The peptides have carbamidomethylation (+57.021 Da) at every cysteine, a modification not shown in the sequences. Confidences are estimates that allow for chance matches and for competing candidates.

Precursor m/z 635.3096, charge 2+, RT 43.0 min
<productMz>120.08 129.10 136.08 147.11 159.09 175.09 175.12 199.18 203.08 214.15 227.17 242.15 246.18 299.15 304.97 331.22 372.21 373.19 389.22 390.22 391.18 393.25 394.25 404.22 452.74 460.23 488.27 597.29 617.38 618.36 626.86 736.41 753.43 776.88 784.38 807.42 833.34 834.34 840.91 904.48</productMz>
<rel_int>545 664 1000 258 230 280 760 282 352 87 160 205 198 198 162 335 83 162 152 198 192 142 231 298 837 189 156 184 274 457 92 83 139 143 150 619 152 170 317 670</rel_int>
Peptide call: MAYPPLHGPMR
Certainty: 98%
Mods: none; Theoretical neutral mass: 1268.6158 Da; From protein: Protein PRRC2C (Prrc2c, Q3TLH4); Protein's organism: Mus musculus; Order not fixed by the main ion series: M1-A2, P5-L6, G8-M10
Matched peaks: imm Y = 136.08; a2 = 175.09; y1 = 175.12; b2 = 203.08; y5^2 = 299.15; y7^2 = 404.22; y8^2 = 452.74; y4 = 460.23; y5 = 597.29; y7 = 807.42; y8 = 904.48

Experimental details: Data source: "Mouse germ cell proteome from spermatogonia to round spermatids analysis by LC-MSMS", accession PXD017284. The sample analysed here came from Mus musculus. Sample details: material: male germ cells; fraction: fraction 5. The enzyme used for digestion was trypsin. Acquisition details: instrument Q Exactive HF, fragmentation HCD.